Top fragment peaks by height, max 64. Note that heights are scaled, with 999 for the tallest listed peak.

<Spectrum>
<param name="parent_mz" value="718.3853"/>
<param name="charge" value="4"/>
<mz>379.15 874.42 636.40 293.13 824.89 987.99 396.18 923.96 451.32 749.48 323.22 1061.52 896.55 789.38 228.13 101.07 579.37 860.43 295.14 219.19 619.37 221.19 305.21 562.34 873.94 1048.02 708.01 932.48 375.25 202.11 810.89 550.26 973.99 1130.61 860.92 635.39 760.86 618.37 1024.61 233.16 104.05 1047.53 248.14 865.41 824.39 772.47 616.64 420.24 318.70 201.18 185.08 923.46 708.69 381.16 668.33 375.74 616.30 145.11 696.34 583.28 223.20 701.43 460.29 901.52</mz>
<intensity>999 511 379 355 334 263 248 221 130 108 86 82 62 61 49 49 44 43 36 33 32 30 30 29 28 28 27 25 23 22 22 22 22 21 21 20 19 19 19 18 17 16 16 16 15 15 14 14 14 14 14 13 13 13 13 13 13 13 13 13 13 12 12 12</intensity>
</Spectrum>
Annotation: 451.32 -> y1 +K(+304.21); 579.37 -> y2 +Q; 636.40 -> y3 +G; 318.70 -> y3^2; 749.48 -> y4 +I; 375.25 -> y4^2; 896.55 -> y5 +F; 1024.61 -> y6 +Q; 562.34 -> y7^2 +V; 708.69 -> y17^3; 420.24 -> b1 +(+304.21)-D; 618.37 -> b3 +VV; 696.34 -> b10^2; 760.86 -> b11^2 +E; 789.38 -> b12^2 +G; 824.89 -> b13^2 +A; 874.42 -> b14^2 +V; 923.96 -> b15^2 +V; 987.99 -> b16^2 +Q; 1061.52 -> b17^2 +F; 619.37 -> y3-NH3; 865.41 -> b14-H2O^2; 228.13 -> internal VQ; 101.07 -> imm Q; 305.21 -> tag ion
Call: (+304.21)-DVVEGEYHTGEGAVVQFIGQK(+304.21), firm, 99%
Matched intensity: 52%
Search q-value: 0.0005
From protein: Methyltransferase domain-containing protein (PHATRDRAFT_56585, B7GA15)
Precursor neutral mass: 2869.512 Da

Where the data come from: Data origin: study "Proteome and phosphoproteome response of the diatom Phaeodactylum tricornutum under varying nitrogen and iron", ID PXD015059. Organism: Phaeodactylum tricornutum. Experimental condition: material: cells. Proteolytic enzyme: trypsin. Mass spectrometer used: LTQ Orbitrap Velos.